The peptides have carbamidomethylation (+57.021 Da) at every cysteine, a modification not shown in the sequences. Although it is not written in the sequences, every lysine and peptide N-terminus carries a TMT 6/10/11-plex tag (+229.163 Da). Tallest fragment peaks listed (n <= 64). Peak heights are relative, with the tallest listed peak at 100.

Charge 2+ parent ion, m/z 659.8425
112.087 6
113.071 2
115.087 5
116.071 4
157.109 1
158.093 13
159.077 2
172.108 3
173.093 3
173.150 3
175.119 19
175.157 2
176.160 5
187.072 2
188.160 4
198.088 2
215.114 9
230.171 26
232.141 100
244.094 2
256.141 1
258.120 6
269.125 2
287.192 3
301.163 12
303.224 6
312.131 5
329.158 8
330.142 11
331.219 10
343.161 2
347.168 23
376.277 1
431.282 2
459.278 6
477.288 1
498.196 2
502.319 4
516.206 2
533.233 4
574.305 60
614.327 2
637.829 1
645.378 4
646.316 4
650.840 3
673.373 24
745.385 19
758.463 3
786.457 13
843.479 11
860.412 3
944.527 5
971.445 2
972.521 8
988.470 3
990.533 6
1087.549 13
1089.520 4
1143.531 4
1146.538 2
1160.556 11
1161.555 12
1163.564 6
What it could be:
1. TQDVLGEN[Deamidated]GR: 0.99
Chemical formula: C51[13C]4H92N15[15N]O21; Calculated monoisotopic mass: 1317.6727 Da; Precursor error: -1.7 ppm; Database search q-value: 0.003; Organism: Saccharomyces cerevisiae; Residues whose order the peaks leave open: none
Assigned peaks:
112.087 6 Imm-R-NH3
113.071 2 ?
115.087 5 ?
116.071 4 ?
157.109 1 y1-H2O
158.093 13 y1-NH3
159.077 2 internal-GE-CO
172.108 3 ?
173.093 3 ?
173.150 3 ?
175.119 19 y1
175.157 2 ?
176.160 5 ?
187.072 2 internal-GE
188.160 4 ?
198.088 2 ?
215.114 9 y2-NH3
230.171 26 intact tag
232.141 100 y2
244.094 2 internal-QD
256.141 1 ?
258.120 6 ?
269.125 2 ?
287.192 3 ?
301.163 12 ?
303.224 6 a1
312.131 5 ?
329.158 8 y3-H2O
330.142 11 y3-NH3
331.219 10 b1
343.161 2 internal-QDV
347.168 23 y3
376.277 1 ?
431.282 2 a2
459.278 6 b2
477.288 1 ?
498.196 2 ?
502.319 4 ?
516.206 2 y5-NH3
533.233 4 y5
574.305 60 b3
614.327 2 ?
637.829 1 ?
645.378 4 a4
646.316 4 y6
650.840 3 precursor-H2O 2+
673.373 24 b4
745.385 19 y7
758.463 3 a5
786.457 13 b5
843.479 11 b6
860.412 3 y8
944.527 5 a7
971.445 2 y9-NH3
972.521 8 b7
988.470 3 y9
990.533 6 ?
1087.549 13 b8
1089.520 4 ?
1143.531 4 ?
1146.538 2 ?
1160.556 11 ?
1161.555 12 ?
1163.564 6 ?

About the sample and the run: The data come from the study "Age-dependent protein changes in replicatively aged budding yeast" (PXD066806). Taxonomy: Saccharomyces cerevisiae. Sample conditions: strain: BY4743 (diploid); material: isolated nuclei. Cleaved with trypsin. Run on Q Exactive.